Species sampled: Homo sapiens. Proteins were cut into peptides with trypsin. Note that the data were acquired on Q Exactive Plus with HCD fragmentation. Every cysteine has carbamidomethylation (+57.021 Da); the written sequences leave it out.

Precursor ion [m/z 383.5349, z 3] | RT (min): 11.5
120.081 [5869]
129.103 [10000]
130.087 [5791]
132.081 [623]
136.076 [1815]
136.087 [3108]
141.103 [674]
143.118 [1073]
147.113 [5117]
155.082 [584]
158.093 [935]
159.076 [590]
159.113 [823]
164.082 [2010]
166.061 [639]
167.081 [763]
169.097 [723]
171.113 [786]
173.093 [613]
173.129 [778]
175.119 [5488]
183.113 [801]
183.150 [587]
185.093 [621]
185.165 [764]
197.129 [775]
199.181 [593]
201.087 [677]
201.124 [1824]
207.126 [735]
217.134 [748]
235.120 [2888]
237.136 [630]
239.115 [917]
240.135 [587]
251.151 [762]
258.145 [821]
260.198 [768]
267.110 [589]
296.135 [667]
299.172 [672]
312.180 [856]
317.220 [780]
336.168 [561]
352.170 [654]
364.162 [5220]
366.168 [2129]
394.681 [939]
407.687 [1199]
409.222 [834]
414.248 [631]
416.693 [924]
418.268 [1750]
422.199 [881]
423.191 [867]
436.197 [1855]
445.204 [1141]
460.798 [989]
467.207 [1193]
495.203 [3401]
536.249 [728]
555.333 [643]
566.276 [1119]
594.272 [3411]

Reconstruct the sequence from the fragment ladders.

The 3+ precursor at m/z 383.5349 corresponds to a neutral mass of 1147.583 Da.

y fragments, read from the C-terminus, starting with one water and one proton (19.018):
y1 147.113: +128.095 = K
y2 260.198: +113.085 = L/I
y3 317.220: +57.022 = G
y4 418.268: +101.048 = T
Remaining mass between the last y ion and MH+: 730.32 = an unassigned stretch

b ladder, read from the N-terminal end, beginning with a proton (1.007):
b1 164.082: +163.075 = tentatively Y
b2 235.120: +71.038 = A
b3 364.162: +129.042 = E
b4 495.203: +131.041 = M
b5 594.272: +99.069 = V

Given the precursor mass, the b ion at 594.272 and the y ion at 418.268 break bonds that are 137.06 apart: H

Reading, N- to C-terminus: <163.075>AEMVHTGLK (unresolved stretches are given as masses). Read L as L or I.

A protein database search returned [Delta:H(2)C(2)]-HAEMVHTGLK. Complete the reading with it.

The gap of 163.075 is [Delta:H(2)C(2)]-H, calculated 163.075.
Total: 1147.581 Da calculated, 1147.583 Da from the precursor.

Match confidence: 85%
Assigned peaks: y1 = 147.113, y2 = 260.198, y3 = 317.220, y3(2+) = 159.113, y4 = 418.268, b1 = 164.082, b2 = 235.120, b3 = 364.162, b4 = 495.203, b5 = 594.272, b6(2+) = 366.168, b7(2+) = 416.693, b8(2+) = 445.204, y1-18 = 129.103, y1-17 = 130.087, y4-17(2+) = 201.124, b7-18(2+) = 407.687, b8-18(2+) = 436.197, a1 = 136.087, a2 = 207.126, a3 = 336.168, a4 = 467.207, a5 = 566.276, internal-GL-28 = 143.118, internal-TG = 159.076, internal-GL = 171.113, internal-AE-28 = 173.093, internal-AE = 201.087, internal-VH = 237.136, internal-HT = 239.115, internal-HTG = 296.135, internal-HTGL = 409.222